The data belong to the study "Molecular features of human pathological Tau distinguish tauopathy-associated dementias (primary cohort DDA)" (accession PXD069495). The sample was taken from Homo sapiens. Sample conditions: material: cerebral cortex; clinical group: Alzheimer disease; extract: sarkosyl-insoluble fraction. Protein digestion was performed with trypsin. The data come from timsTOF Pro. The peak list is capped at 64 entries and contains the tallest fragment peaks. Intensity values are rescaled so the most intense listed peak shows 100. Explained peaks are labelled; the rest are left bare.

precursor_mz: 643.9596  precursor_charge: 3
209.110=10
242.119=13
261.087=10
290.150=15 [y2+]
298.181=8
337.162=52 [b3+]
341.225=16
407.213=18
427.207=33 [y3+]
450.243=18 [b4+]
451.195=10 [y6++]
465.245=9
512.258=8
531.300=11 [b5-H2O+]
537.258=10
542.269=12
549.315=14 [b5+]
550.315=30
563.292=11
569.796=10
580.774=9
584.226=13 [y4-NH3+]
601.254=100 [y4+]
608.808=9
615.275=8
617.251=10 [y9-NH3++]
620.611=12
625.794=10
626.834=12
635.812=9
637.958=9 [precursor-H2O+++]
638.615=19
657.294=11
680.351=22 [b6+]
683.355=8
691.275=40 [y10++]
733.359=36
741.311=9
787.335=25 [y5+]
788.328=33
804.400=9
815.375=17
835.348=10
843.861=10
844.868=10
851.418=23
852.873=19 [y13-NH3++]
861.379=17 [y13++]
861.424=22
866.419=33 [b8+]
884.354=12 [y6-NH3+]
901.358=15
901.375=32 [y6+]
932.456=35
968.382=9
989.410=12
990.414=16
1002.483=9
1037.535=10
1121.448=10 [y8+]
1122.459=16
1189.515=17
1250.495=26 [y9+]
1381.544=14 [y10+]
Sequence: AHQLVMEGYNWC[Propionamide]HDR
Estimated confidence: 0.99
Monoisotopic mass: 1928.8410 Da | Matched intensity: 48% | Neutral mass: 1928.857 Da